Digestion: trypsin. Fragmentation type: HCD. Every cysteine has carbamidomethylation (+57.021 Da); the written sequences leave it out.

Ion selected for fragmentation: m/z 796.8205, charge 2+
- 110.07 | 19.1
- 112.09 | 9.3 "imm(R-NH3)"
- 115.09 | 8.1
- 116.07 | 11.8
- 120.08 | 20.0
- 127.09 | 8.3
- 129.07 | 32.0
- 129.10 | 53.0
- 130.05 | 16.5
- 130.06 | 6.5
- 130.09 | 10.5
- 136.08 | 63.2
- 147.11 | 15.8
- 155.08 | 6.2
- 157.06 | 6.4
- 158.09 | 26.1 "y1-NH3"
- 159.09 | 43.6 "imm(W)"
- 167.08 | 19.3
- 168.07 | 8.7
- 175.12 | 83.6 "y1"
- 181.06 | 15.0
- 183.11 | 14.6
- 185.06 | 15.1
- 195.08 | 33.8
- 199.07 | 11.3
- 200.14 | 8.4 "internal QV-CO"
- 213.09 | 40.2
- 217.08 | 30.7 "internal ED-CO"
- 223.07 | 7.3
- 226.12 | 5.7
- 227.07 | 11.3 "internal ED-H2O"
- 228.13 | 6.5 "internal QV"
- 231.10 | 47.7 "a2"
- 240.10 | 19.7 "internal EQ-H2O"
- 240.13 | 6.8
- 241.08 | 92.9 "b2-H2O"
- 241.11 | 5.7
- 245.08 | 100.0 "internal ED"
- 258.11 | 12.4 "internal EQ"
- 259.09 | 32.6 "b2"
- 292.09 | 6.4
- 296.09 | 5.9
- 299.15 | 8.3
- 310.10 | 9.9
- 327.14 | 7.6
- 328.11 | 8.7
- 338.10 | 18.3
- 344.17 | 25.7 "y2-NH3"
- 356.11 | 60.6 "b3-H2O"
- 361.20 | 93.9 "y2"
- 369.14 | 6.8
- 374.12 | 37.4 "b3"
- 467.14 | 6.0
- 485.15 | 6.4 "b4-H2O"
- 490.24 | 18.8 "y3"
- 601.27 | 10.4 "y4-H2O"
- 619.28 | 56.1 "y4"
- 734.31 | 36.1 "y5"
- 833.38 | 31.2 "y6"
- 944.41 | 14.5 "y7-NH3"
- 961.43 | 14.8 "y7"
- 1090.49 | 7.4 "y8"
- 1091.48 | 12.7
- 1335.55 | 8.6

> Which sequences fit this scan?
EEDEEQVDEEWR, 99%